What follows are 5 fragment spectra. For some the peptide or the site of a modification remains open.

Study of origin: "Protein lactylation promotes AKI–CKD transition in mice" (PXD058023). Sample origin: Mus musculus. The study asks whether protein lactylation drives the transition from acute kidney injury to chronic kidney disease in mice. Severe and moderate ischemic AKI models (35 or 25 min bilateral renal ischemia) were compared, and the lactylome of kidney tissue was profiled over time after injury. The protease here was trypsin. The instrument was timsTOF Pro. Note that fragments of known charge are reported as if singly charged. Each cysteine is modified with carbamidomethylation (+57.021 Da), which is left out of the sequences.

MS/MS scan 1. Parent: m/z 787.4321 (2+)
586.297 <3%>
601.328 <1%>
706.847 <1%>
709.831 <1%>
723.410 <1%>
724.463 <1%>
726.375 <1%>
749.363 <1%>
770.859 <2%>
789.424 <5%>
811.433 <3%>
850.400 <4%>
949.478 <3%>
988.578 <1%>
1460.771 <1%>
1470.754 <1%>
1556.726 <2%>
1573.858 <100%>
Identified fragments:
586.297 → y5
724.463 → b6
749.363 → y6
850.400 → y7
949.478 → y8
988.578 → b8
1460.771 → y12
1573.858 → precursor
First choice: LPLSK(hib)VTYPEANR
Assignment confidence: long shot
Lower-ranked matches: none

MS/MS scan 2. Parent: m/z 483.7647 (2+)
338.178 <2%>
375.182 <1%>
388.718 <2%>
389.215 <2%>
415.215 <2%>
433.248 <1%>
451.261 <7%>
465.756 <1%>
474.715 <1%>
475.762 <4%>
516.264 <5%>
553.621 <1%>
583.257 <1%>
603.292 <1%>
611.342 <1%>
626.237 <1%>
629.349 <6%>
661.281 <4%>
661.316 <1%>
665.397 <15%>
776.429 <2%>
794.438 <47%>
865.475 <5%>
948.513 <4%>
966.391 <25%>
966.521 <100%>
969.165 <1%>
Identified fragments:
338.178 → y2
388.718 → y5-H2O^2
415.215 → internal-AEK(hib)
451.261 → y3
516.264 → b4
611.342 → b5-H2O
629.349 → b5
665.397 → y4
776.429 → y5-H2O
794.438 → y5
865.475 → y6
966.521 → precursor
First choice: TAEK(hib)LYR
Assignment confidence: very likely
Lower-ranked matches: none
Chemical formula: C43H71N11O14
Mass error: -3.5 ppm
Cleavages seen: 5 of 6
From protein: GTPase-activating protein and VPS9 domain-containing protein 1 (Gapvd1, Q6PAR5)
Taxon: Mus musculus

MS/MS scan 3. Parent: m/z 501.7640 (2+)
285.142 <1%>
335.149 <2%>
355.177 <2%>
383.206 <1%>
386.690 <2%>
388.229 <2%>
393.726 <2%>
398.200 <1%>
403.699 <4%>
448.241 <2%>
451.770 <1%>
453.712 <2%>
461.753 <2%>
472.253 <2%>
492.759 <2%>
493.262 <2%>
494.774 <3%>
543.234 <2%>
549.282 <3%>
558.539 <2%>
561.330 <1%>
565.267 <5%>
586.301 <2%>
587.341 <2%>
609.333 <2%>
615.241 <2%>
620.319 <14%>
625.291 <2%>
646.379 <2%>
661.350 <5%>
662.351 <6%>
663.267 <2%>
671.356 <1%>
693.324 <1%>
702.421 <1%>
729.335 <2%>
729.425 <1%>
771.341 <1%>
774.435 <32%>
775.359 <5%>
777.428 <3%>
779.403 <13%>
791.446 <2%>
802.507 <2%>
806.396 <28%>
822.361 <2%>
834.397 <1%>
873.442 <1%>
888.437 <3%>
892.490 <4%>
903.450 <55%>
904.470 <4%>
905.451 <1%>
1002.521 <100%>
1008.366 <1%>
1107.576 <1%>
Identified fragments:
335.149 → y2
355.177 → internal-PWA
383.206 → b3
403.699 → y5^2
472.253 → internal-WAK(hib)
492.759 → precursor-H2O^2
493.262 → precursor-H2O^2 M+1
549.282 → y3
620.319 → y4
729.335 → internal-PWAK(hib)C
806.396 → y5
903.450 → y6
1002.521 → precursor
First choice: VPWAK(hib)CR
Assignment confidence: very likely
Lower-ranked matches: none
Chemical formula: C45H71N13O11S
Mass error: +1.8 ppm
Cleavages seen: 5 of 6
From protein: Carnitine O-palmitoyltransferase 1, liver isoform (Cpt1a, P97742)
Taxon: Mus musculus

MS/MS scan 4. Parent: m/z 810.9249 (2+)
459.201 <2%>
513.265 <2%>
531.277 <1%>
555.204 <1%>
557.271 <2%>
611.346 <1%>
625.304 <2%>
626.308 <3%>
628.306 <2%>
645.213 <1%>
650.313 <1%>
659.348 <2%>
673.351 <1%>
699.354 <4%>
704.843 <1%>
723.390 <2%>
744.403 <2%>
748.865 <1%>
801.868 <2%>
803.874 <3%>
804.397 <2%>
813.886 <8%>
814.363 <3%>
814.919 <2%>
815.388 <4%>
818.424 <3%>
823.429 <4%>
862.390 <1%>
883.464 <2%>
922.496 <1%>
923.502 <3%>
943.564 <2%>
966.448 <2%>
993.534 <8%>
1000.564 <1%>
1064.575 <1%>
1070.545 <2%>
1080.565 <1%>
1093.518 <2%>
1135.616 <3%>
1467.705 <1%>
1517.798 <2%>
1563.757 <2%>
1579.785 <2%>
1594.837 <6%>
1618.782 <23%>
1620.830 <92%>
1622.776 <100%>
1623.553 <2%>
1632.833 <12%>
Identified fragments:
557.271 → b6
628.306 → b7
699.354 → b8
823.429 → y6
922.496 → y7
993.534 → y8
1064.575 → y9
1135.616 → y10
1620.830 → precursor
First choice: APSMVAAAVTYSK(lac)PR
Assignment confidence: long shot
Lower-ranked matches: none

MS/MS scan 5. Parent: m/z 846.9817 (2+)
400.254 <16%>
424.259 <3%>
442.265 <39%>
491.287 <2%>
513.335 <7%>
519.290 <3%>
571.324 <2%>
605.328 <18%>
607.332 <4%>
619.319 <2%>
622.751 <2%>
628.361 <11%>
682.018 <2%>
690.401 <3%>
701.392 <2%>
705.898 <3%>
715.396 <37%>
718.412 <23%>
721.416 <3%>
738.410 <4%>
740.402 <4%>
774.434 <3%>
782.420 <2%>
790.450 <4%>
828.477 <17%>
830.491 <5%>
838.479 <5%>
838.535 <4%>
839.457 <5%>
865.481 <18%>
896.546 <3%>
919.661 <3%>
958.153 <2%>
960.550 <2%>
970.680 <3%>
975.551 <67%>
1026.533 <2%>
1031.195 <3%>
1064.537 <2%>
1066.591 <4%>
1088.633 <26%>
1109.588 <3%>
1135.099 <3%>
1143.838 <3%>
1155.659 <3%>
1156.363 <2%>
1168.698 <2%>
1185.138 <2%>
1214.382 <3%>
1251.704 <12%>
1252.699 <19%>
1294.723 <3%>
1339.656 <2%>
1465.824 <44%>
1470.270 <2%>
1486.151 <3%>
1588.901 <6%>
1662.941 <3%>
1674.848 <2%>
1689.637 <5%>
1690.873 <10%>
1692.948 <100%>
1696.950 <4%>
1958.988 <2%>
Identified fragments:
400.254 → y4
424.259 → b3-H2O
442.265 → b3
491.287 → internal-LK(hib)Y
513.335 → y5
605.328 → b4
628.361 → y6
701.392 → b5-NH3
715.396 → y7
718.412 → b5
828.477 → y8
865.481 → b6
960.550 → b7-H2O
975.551 → y9
1088.633 → y10
1251.704 → y11
1465.824 → y12
1692.948 → precursor
First choice: NLK(hib)YLFLSDLPGVK
Assignment confidence: very likely
Lower-ranked matches: none
Chemical formula: C81H129N17O22
Mass error: -0.6 ppm
Cleavages seen: 9 of 13
From protein: ATP synthase subunit s, mitochondrial (Dmac2l, Q9CRA7)
Taxon: Mus musculus